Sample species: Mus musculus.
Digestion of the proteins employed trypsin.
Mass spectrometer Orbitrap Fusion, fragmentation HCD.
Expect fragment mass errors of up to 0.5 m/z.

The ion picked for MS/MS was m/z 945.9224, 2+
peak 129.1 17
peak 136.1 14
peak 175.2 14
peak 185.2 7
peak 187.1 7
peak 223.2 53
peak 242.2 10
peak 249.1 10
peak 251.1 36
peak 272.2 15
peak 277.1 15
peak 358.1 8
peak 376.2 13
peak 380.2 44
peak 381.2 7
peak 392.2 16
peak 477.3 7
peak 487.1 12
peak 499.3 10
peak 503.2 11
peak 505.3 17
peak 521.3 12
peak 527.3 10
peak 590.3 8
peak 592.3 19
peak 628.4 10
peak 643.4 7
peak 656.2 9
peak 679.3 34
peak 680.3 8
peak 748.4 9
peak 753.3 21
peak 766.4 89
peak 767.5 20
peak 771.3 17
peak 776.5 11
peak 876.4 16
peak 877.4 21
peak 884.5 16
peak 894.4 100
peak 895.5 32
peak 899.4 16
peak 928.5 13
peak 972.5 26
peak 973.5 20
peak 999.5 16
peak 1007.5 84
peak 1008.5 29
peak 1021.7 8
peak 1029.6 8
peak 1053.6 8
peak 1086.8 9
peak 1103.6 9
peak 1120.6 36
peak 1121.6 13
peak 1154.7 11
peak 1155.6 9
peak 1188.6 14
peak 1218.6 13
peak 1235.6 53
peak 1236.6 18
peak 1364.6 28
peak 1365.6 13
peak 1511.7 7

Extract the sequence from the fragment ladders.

From precursor m/z 945.9224 and charge 2+, the neutral mass comes to 1889.830 Da.

The y series goes from the C-terminus, and its starting value is water plus a proton (19.018):
y1 175.2: +156.2 = R
y3 376.2: +201.0 = a gap that fits N + S (order open)
y4 505.3: +129.1 = E
y5 592.3: +87.0 = S
y6 679.3: +87.0 = S
y7 766.4: +87.1 = S
y8 894.4: +128.0 = K/Q
y9 1007.5: +113.1 = L/I
y10 1120.6: +113.1 = L/I
y11 1235.6: +115.0 = D
y12 1364.6: +129.0 = E
y13 1511.7: +147.1 = F
Subtract the last y ion from the whole peptide (MH+): 379.1 = an unassigned stretch

Reading the b ions from the N-terminus, with a proton (1.007) as the start:
b2 251.1: +250.1 = a gap that fits C + F, or C + M(+15.99), or H + L/I, or S + Y (order open)
b3 380.2: +129.1 = E
b4 527.3: +147.1 = F
b5 656.2: +128.9 = E
b6 771.3: +115.1 = D
b7 884.5: +113.2 = L/I

From these steps alone: <250.1>EFEDLL(K/Q)SSSE<201.0>R. Any L could be I.

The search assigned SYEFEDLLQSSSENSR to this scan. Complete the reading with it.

250.1 Da is SY, whose residues add up to 250.095.
201.0 Da is NS, whose residues add up to 201.075.
Whole peptide: calculated 1889.828 Da, measured 1889.830.

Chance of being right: 99%
Labelled peaks: 136.1 immonium Y | 175.2 y1 | 223.2 a2 | 251.1 b2 | 358.1 y3-H2O | 376.2 y3 | 380.2 b3 | 381.2 b3 iso1 | 499.3 a4 | 505.3 y4 | 527.3 b4 | 592.3 y5 | 628.4 a5 | 656.2 b5 | 679.3 y6 | 680.3 y6 iso1 | 748.4 y7-H2O | 753.3 b6-H2O | 766.4 y7 | 767.5 y7 iso1 | 771.3 b6 | 876.4 y8-H2O | 877.4 y8-NH3 | 884.5 b7 | 894.4 y8 | 895.5 y8 iso1 | 1007.5 y9 | 1008.5 y9 iso1 | 1103.6 y10-NH3 | 1120.6 y10 | 1121.6 y10 iso1 | 1218.6 y11-NH3 | 1235.6 y11 | 1236.6 y11 iso1 | 1364.6 y12 | 1365.6 y12 iso1 | 1511.7 y13